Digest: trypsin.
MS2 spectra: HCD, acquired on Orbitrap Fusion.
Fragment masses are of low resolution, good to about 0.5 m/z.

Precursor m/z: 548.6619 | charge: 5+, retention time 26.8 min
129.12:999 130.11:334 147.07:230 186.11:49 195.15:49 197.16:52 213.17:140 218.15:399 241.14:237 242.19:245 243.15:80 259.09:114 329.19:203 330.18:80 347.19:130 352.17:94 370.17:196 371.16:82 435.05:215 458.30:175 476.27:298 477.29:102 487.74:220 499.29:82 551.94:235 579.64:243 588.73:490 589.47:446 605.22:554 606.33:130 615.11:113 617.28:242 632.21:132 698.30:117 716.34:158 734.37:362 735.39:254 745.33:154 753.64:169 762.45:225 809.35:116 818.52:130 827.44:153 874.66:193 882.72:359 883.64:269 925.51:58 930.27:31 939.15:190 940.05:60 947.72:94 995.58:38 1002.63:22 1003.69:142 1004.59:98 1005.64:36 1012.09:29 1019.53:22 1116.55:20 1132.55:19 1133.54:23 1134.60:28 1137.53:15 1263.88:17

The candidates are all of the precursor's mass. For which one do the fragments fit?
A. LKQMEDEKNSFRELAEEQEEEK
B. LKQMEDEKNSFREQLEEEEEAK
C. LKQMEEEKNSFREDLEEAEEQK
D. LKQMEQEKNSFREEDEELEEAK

Option: B; peptide: LKQMEDEKNSFREQLEEEEEAK. Matching b and y ions: 12 for A, 22 for B, 9 for C and 10 for D.

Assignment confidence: high, 99%
What each peak is: 129.12 -> y1-H2O, 147.07 -> y1, 186.11 -> b3(2+), 218.15 -> y2, 242.19 -> b2, 329.19 -> y3-H2O, 347.19 -> y3, 352.17 -> b3-H2O, 370.17 -> b3, 476.27 -> y4, 477.29 -> y4+i, 588.73 -> b14(3+), 605.22 -> y5, 606.33 -> y5+i, 716.34 -> y6-H2O, 734.37 -> y6, 745.33 -> b6, 809.35 -> b13-H2O(2+), 818.52 -> b13(2+), 882.72 -> b14(2+), 939.15 -> b15(2+), 1002.63 -> b8, 1003.69 -> b16(2+), 1116.55 -> b9